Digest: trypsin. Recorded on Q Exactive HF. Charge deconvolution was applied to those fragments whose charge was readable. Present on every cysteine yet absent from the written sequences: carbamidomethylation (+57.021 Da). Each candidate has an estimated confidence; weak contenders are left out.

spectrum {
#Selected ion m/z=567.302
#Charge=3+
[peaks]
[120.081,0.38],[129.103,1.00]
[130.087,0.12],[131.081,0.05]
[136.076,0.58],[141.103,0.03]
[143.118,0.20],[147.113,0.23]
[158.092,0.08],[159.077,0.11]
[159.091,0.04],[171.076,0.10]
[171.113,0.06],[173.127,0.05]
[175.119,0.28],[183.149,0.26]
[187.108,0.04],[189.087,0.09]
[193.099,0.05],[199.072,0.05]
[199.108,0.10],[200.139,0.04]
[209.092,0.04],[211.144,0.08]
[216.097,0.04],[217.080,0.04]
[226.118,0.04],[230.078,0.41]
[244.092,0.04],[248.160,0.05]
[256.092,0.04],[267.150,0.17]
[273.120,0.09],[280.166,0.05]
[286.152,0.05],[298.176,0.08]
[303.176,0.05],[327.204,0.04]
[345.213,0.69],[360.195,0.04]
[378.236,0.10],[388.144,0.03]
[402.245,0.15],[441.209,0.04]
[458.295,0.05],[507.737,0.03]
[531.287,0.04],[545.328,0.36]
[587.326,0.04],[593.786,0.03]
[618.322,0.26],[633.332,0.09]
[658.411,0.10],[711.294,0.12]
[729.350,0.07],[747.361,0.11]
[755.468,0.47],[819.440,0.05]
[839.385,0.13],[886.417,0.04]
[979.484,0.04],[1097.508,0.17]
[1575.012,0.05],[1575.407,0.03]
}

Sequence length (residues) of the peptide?
17 residues in total.

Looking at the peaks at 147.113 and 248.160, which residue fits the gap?
They sit 101.047 apart, and that matches threonine (T) (residue mass 101.048).

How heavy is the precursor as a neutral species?
Mass (neutral) 1698.884 Da, computed as (m/z − 1.00728) × 3.

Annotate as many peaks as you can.
147.113 -> y1 +K | 248.160 -> y2 +T | 345.213 -> y3 +P | 458.295 -> y4 +L | 545.328 -> y5 +S | 658.411 -> y6 +I | 755.468 -> y7 +P | 378.236 -> y7²⁺ | 230.078 -> b3 +GGD | 388.144 -> b5 +AS | 129.103 -> y1-H2O | 130.087 -> y1-NH3 | 327.204 -> y3-H2O | 244.092 -> internal GDA | 280.166 -> internal PIS-H2O | 298.176 -> internal PIS

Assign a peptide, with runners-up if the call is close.
GGDASVKDNTPISLPTK
Assignment confidence: 0.99